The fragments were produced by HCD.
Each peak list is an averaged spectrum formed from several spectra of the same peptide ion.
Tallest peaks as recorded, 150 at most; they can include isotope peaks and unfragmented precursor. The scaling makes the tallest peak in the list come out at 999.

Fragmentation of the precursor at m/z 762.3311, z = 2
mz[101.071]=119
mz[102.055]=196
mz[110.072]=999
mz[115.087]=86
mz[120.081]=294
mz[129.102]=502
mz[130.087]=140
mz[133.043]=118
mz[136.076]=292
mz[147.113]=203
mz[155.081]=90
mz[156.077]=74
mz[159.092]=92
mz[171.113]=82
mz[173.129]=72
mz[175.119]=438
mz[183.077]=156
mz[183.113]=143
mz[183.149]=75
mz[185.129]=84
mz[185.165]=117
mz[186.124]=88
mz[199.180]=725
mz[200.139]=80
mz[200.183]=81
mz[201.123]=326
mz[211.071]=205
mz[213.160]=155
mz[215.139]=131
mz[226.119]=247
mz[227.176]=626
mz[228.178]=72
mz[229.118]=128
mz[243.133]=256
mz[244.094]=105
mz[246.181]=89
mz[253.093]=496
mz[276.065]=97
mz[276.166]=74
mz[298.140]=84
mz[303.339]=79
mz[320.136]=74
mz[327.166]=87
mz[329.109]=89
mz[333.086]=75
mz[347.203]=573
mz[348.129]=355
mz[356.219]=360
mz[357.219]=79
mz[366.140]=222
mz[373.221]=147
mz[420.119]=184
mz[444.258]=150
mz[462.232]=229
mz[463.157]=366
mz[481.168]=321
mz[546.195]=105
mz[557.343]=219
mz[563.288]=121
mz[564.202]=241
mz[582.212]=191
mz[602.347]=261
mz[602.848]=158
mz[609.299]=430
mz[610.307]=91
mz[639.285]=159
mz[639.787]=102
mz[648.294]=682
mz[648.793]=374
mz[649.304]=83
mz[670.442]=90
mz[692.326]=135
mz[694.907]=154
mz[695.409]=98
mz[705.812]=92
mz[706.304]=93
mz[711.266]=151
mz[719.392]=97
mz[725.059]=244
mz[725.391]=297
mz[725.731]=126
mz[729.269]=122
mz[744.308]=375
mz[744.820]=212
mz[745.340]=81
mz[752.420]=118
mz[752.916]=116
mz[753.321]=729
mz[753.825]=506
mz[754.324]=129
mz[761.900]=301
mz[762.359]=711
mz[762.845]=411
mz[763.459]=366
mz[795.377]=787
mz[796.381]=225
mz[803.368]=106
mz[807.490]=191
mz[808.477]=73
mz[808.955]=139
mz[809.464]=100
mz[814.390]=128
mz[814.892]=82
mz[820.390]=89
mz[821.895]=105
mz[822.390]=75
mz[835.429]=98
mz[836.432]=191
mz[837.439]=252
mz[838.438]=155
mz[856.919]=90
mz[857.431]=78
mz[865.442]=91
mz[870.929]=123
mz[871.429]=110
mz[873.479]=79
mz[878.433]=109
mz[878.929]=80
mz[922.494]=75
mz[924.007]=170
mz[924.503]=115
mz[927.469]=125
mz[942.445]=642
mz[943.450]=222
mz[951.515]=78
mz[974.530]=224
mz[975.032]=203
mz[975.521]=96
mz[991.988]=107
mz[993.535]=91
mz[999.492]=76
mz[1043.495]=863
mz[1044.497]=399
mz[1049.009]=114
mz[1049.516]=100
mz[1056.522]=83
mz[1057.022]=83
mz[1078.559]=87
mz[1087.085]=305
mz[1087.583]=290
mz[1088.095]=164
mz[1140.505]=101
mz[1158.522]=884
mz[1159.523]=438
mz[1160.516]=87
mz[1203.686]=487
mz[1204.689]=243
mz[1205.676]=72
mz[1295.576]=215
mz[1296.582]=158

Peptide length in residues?
A total of 12 residues.

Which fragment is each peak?
175.119 (y_1 +R) | 276.166 (y_2 +T) | 347.203 (y_3 +A) | 462.232 (y_4 +D) | 609.299 (y_5 +F) | 795.377 (y_6 +W) | 942.445 (y_7 +F) | 1043.495 (y_8 +T) | 1158.522 (y_9 +D) | 1295.576 (y_10 +H) | 648.294 (y_10 2+) | 705.812 (y_11 2+ +D) | 366.140 (b_3 +[Acetyl]-ADH) | 481.168 (b_4 +D) | 582.212 (b_5 +T) | 1140.505 (y_9-H2O) | 639.285 (y_10-H2O 2+) | 211.071 (b_2-H2O) | 348.129 (b_3-H2O) | 463.157 (b_4-H2O) | 564.202 (b_5-H2O) | 711.266 (b_6-H2O) | 753.321 (p-H2O 2+) | 253.093 (internal DH) | 110.072 (H immonium) | 120.081 (F immonium) | 159.092 (W immonium) | 610.307 (y_5 isotope) | 639.787 (y_10-H2O 2+ isotope) | 648.793 (y_10 2+ isotope) | 649.304 (y_10 2+ 2nd isotope) | 706.304 (y_11 2+ isotope) | 753.825 (p-H2O 2+ isotope) | 754.324 (p-H2O 2+ 2nd isotope) | 796.381 (y_6 isotope) | 943.450 (y_7 isotope) | 1044.497 (y_8 isotope) | 1159.523 (y_9 isotope) | 1160.516 (y_9 2nd isotope) | 1296.582 (y_10 isotope)

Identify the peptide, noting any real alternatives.
[Acetyl]-ADHDTFWFDATR
Assignment confidence: confident, 99%

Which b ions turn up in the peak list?
b3, b4 and b5.

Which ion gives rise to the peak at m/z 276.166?
That peak, m/z 276.166, is y_2: the last 2 residues (TR), charge 1+.

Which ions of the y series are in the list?
y1, y2, y3, y4, y5, y6, y7, y8, y9, y10 and y11.

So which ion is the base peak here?
At m/z 110.072 the ion is H immonium, which denotes the immonium ion of histidine.